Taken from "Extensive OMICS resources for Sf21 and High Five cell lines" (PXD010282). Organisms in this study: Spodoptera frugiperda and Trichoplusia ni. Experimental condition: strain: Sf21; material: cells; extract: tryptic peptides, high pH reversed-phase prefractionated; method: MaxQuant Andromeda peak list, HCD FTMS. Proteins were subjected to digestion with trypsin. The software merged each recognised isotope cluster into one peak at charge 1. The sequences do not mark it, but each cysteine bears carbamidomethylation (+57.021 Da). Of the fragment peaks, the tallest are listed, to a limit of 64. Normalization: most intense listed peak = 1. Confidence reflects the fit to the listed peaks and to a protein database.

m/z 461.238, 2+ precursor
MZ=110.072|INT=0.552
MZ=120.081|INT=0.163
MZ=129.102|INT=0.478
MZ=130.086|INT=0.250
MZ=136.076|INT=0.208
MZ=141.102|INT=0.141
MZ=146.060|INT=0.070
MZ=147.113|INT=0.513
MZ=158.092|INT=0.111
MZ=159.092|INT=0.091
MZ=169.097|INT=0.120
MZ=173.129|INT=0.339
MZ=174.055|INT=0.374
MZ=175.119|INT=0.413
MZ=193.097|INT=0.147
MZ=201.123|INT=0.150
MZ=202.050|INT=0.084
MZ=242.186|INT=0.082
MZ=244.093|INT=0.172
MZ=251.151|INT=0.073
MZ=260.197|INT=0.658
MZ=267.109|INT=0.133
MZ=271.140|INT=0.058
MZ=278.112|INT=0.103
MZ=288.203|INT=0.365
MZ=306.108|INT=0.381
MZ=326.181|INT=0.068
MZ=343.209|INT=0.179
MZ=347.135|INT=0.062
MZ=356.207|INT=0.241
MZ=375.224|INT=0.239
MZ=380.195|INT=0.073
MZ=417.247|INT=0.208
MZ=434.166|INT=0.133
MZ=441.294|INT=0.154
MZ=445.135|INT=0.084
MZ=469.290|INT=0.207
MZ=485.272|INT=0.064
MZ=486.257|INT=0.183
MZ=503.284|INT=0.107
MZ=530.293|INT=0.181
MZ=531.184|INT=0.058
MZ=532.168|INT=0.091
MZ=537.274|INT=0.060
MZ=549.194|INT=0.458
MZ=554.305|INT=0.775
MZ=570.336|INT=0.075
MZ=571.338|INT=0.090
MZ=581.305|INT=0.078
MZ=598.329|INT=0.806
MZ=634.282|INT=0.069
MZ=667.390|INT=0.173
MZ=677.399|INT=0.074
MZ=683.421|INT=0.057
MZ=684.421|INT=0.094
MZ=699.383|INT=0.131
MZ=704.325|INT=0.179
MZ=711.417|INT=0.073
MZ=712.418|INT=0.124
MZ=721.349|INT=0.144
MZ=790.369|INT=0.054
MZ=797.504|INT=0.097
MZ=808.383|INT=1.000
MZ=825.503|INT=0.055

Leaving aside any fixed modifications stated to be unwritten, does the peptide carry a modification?
Yes, this peptide carries dioxidation on W3.

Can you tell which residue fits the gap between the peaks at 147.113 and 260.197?
gap=113.084; residue=leucine or isoleucine (L/I); residue mass=113.084

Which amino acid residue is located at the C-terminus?
That is lysine (K).

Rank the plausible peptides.
ISW(+31.99)QDLK
Certainty: 90%

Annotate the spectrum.
129.10 → y1-H2O
130.09 → y1-NH3
147.11 → y1
159.09 → imm. W
173.13 → a2
201.12 → b2
242.19 → y2-H2O
260.20 → y2
375.22 → y3
434.17 → int(SW(+31.99)Q)
485.27 → y4-H2O
486.26 → y4-NH3
503.28 → y4
549.19 → int(SW(+31.99)QD)
704.33 → y5-NH3
721.35 → y5
790.37 → y6-H2O
808.38 → y6

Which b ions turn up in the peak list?
b2.